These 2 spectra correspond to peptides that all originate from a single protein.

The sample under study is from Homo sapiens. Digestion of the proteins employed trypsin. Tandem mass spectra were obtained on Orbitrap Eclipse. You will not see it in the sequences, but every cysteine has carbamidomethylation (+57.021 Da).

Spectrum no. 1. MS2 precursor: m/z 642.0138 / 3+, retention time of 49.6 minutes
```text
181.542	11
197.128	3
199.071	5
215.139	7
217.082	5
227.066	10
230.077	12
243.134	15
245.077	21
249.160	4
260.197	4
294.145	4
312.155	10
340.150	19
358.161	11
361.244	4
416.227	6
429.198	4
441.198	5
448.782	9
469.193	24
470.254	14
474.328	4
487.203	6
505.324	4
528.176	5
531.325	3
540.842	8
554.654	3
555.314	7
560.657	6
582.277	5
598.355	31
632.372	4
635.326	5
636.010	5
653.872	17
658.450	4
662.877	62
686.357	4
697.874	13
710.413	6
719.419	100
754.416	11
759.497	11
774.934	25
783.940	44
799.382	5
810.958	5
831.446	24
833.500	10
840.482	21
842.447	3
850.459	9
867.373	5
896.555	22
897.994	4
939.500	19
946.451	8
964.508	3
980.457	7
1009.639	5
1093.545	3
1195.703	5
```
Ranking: {"EDLELEDAIHTAILTLK": "99%"}
Ions assigned: 260.20 is y2 | 361.24 is y3 | 474.33 is y4 | 658.45 is y6 | 759.50 is y7 | 896.56 is y8 | 448.78 is y8++ | 1009.64 is y9 | 505.32 is y9++ | 540.84 is y10++ | 1195.70 is y11 | 598.36 is y11++ | 662.88 is y12++ | 719.42 is y13++ | 783.94 is y14++ | 840.48 is y15++ | 560.66 is y15+++ | 897.99 is y16++ | 245.08 is b2 | 358.16 is b3 | 487.20 is b4 | 653.87 is y12-H2O++ | 710.41 is y13-H2O++ | 774.93 is y14-H2O++ | 227.07 is b2-H2O | 340.15 is b3-H2O | 469.19 is b4-H2O | 582.28 is b5-H2O | 217.08 is a2 | 636.01 is precursor-H2O+++ | 197.13 is internal LT-H2O | 215.14 is internal LT | 243.13 is internal LE | 429.20 is internal LEDA

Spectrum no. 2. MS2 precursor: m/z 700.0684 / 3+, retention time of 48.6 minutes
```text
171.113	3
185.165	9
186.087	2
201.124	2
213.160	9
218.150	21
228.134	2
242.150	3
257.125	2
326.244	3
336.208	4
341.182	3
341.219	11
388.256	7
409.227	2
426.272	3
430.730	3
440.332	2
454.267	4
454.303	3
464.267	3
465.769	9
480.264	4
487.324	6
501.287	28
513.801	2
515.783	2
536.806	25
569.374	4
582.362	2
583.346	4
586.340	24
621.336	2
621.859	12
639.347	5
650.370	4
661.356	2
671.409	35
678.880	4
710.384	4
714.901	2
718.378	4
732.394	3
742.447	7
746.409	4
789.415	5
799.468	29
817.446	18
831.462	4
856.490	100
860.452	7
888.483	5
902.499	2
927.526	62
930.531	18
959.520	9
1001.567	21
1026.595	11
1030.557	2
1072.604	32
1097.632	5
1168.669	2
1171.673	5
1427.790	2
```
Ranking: {"LVQIEYALAAVAGGAPSVGIKA": "99%"}
Ions assigned: 218.15 is y2 | 388.26 is y4 | 487.32 is y5 | 671.41 is y7 | 336.21 is y7++ | 742.45 is y8 | 799.47 is y9 | 856.49 is y10 | 927.53 is y11 | 464.27 is y11++ | 1026.60 is y12 | 513.80 is y12++ | 1097.63 is y13 | 1168.67 is y14 | 213.16 is b2 | 341.22 is b3 | 454.30 is b4 | 583.35 is b5 | 746.41 is b6 | 817.45 is b7 | 930.53 is b8 | 1001.57 is b9 | 1072.60 is b10 | 1171.67 is b11 | 1427.79 is b15 | 201.12 is y2-NH3 | 185.17 is a2 | 171.11 is internal AV | 186.09 is internal AGG | 228.13 is internal VQ | 242.15 is internal QI | 257.13 is internal AGGA | 341.18 is internal PSVG | 454.27 is internal PSVGI | 582.36 is internal PSVGIK

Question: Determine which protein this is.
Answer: Proteasome subunit alpha type-2 (PSMA2, P25787).

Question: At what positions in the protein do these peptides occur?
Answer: LVQIEYALAAVAGGAPSVGIKA (19-40), EDLELEDAIHTAILTLK (180-196).

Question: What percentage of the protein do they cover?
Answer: 39 out of 234 residues (17%).